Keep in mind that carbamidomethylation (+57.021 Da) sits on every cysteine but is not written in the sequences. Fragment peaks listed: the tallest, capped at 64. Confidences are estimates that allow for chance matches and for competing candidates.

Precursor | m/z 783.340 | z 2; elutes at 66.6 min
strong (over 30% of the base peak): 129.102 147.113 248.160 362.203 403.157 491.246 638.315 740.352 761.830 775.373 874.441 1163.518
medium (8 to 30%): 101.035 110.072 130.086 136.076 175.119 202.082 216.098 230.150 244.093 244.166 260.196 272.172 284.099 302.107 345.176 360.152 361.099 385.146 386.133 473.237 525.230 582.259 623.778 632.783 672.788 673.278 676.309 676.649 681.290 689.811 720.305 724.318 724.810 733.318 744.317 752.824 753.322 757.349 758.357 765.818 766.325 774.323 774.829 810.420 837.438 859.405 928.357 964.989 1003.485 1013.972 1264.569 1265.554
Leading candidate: (carb)-GSNTCEVHFENTK
Probability correct: 0.99
Elemental formula: C63H96N20O25S
Calculated monoisotopic mass: 1564.6576 Da
Share of listed intensity explained: 66%
Source protein: Complex I assembly factor ACAD9, mitochondrial (ACAD9, Q9H845)
Location: 267-279
Measured neutral mass: 1564.665 Da
Peak labels: 775.373 y6; 129.102 y1-H2O; 638.315 y5; 147.113 y1; 362.203 y3; 491.246 y4; 403.157 b4; 874.441 y7; 1163.518 y9; 248.160 y2; 1003.485 y8; 774.829 precursor-NH3^2; 130.086 y1-NH3; 110.072 imm. H; 632.783 y10^2; 284.099 b3-H2O; 385.146 b4-H2O; 1264.569 y10; 689.811 y11^2; 733.318 y12^2; 582.259 y9^2; 202.082 internal SN; 216.098 internal NT; 928.357 b8; 473.237 y4-H2O; 345.176 y3-NH3; 681.290 y11-NH3^2; 724.810 y12-NH3^2; 101.035 b1; 244.093 internal EN; 230.150 y2-H2O; 774.323 precursor-H2O^2; 302.107 b3; 386.133 b4-NH3; 724.318 y12-H2O^2; 623.778 y10-H2O^2

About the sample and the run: The sample under study is from Homo sapiens. Recorded for this sample: material: cell line; strain: SNU119. Proteins were proteolysed with trypsin. The fragments were produced by HCD.